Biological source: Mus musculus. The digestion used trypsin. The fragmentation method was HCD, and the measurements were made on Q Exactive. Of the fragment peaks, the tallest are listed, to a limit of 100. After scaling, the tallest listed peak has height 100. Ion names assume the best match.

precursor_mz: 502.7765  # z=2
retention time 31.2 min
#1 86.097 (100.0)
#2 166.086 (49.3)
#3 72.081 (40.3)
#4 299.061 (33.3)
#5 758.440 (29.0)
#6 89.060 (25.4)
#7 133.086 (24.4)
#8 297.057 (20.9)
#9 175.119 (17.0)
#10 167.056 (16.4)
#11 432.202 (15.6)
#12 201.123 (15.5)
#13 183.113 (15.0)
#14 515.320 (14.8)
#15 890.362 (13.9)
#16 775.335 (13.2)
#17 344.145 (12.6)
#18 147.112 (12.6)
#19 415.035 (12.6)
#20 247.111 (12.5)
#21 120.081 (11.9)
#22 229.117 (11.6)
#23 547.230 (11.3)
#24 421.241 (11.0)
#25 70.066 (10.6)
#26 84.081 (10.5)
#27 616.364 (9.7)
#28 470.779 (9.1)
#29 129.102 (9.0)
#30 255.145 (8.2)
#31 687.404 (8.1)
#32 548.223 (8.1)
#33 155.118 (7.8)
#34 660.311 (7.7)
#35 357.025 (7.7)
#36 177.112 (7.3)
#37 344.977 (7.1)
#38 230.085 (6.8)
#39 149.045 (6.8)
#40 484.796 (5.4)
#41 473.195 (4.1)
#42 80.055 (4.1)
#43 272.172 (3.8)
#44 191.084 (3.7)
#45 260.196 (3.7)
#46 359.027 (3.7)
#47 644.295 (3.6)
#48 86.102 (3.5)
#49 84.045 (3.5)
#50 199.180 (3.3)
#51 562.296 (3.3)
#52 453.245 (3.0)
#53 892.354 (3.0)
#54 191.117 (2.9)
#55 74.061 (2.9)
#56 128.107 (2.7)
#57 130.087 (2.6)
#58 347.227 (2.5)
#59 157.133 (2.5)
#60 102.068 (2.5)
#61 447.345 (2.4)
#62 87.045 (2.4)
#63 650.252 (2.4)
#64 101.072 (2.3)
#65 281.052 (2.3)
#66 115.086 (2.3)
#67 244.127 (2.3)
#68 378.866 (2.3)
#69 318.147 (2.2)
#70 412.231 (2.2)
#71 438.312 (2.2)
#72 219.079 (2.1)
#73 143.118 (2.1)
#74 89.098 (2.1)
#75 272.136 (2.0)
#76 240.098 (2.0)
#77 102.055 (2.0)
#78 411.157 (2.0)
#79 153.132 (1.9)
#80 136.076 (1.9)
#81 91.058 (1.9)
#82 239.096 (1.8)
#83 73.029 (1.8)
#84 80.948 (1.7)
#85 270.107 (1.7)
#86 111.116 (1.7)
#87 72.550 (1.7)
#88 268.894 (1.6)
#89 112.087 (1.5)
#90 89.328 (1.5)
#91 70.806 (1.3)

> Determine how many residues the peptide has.
Length: 10 residues.

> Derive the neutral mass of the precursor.
In daltons, 1003.538, from (m/z − 1.00728) × 2.

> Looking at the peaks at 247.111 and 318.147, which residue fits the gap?
The residue matching the gap of 71.036 is alanine (A), residue mass 71.037.

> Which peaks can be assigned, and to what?
147.112 = y1 +K; 260.196 = y2 +L; 347.227 = y3 +S; 515.320 = y5 +PA; 616.364 = y6 +T; 687.404 = y7 +A; 758.440 = y8 +A; 453.245 = y9^2 +M[+15.9949]; 247.111 = b2 +VM[+15.9949]; 318.147 = b3 +A; 129.102 = y1-H2O; 130.087 = y1-NH3; 421.241 = y9-CH4SO^2; 183.113 = b2-CH4SO; 470.779 = precursor-CH4SO^2; 244.127 = int AAT; 70.066 = imm. P; 72.081 = imm. V; 74.061 = imm. T; 84.081 = imm. K-NH3; 86.097 = imm. L/I

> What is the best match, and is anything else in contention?
VM[+15.9949]AATPASLK (0.99)
Probably mixed in: LDDLDC[+57.0215]PR (2+, m/z 502.23): 175.119 = y1; 229.117 = b2; 272.172 = y2; 344.145 = b3; 432.202 = y3; 547.230 = y4; 660.311 = y5; 775.335 = y6; 890.362 = y7